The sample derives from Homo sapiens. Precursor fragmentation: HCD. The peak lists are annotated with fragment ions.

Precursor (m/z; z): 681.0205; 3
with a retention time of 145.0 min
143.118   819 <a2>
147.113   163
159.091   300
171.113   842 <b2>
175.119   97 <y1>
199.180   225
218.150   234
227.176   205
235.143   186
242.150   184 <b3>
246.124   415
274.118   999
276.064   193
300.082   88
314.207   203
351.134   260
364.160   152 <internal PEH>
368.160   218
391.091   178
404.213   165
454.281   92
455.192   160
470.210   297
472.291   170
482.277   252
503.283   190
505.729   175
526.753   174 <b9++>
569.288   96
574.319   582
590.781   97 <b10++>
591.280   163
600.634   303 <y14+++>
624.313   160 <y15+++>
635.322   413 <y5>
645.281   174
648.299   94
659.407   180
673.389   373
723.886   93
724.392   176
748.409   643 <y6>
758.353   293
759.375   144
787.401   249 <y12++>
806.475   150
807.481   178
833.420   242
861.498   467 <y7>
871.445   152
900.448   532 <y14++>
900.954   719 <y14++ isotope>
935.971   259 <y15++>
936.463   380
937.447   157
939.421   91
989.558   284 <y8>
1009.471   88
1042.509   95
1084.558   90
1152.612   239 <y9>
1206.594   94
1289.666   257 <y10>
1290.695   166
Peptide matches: {"GLAPEHFHYQILNQAFR": "99%"}
Modifications: none
Elemental formula: C95H137N27O24
Precursor error: +3.3 ppm
Intensity explained: 42%
Backbone bonds with an ion: 10 of 16
Source protein: Haloacid dehalogenase-like hydrolase domain-containing protein 2 (HDHD2, Q9H0R4)
Residues: 116-132
Species: Homo sapiens
Observed mass: 2040.040 Da
Order not shown by the fragments: G1-L2, P4-E5, H6-F7, N13-F16